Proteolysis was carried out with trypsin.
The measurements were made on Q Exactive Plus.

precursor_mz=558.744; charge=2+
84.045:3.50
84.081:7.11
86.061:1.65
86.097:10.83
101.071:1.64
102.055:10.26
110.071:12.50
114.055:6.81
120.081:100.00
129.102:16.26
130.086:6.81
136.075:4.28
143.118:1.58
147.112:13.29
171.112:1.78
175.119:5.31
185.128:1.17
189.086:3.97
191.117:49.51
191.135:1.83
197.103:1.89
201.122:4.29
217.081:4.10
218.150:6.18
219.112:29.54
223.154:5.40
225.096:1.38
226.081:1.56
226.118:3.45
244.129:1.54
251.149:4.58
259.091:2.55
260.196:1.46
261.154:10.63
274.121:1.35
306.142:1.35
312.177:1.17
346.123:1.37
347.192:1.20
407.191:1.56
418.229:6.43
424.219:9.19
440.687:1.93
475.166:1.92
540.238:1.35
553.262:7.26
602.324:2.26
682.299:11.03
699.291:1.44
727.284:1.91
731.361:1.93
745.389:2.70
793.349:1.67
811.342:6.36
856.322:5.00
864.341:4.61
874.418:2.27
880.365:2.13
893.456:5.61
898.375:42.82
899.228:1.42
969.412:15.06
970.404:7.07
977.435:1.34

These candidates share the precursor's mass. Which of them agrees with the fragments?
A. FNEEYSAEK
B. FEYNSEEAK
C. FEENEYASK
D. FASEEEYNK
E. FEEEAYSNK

Candidate D. Matches among the b and y ions: 3 for A, 4 for B, 2 for C, 10 for D and 4 for E.

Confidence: 0.99
Fragment ions: {"84.045": "Imm-E-H2O", "84.081": "Imm-K-NH3", "102.055": "Imm-E", "120.081": "Imm-F", "129.102": "y1-H2O", "130.086": "y1-NH3", "136.075": "Imm-Y", "147.112": "y1", "189.086": "internal SE-CO", "191.117": "a2", "217.081": "internal SE", "219.112": "b2", "244.129": "y2-NH3", "259.091": "internal EE", "261.154": "y2", "306.142": "b3", "346.123": "internal SEE", "407.191": "y3-NH3", "424.219": "y3", "440.687": "y7-H2O++", "475.166": "internal SEEE", "553.262": "y4", "682.299": "y5", "811.342": "y6", "880.365": "y7-H2O", "898.375": "y7", "969.412": "y8"}